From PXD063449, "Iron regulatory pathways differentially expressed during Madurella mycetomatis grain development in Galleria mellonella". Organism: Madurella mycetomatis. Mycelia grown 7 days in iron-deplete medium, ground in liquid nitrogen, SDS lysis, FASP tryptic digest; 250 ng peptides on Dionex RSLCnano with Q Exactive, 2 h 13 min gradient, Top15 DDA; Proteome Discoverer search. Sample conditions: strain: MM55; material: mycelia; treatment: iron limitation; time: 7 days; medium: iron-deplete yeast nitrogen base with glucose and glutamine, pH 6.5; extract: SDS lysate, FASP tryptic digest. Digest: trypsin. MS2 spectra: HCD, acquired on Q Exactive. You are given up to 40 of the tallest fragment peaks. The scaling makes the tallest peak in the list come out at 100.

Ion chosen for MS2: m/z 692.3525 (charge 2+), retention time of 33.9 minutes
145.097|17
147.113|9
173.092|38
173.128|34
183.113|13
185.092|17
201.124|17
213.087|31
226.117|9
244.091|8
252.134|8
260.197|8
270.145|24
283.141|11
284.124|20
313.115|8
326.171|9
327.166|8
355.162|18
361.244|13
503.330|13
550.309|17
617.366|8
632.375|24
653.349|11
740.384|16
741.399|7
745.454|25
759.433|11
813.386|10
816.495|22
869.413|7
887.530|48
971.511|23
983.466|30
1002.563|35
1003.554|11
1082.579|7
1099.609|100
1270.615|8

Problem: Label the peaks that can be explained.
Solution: 147.113 -> y1+ +K; 260.197 -> y2+ +L; 361.244 -> y3+ +T; 653.349 -> y5+ +YE; 740.384 -> y6+ +S; 983.466 -> y8+ +NE; 1270.615 -> y11+ +SSL; 201.124 -> b2+ +IS; 183.113 -> b2-H2O+; 270.145 -> b3-H2O+; 173.128 -> a2+

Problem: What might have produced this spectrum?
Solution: ISSLNESYETLK [almost certain, 99%]
Likely also present: TAIPDAAIESIRK/2 at m/z 692.89, with 173.092 -> b2+; 503.330 -> y4+; 632.375 -> y5+; 745.454 -> y6+; 816.495 -> y7+; 887.530 -> y8+; 1002.563 -> y9+; 1099.609 -> y10+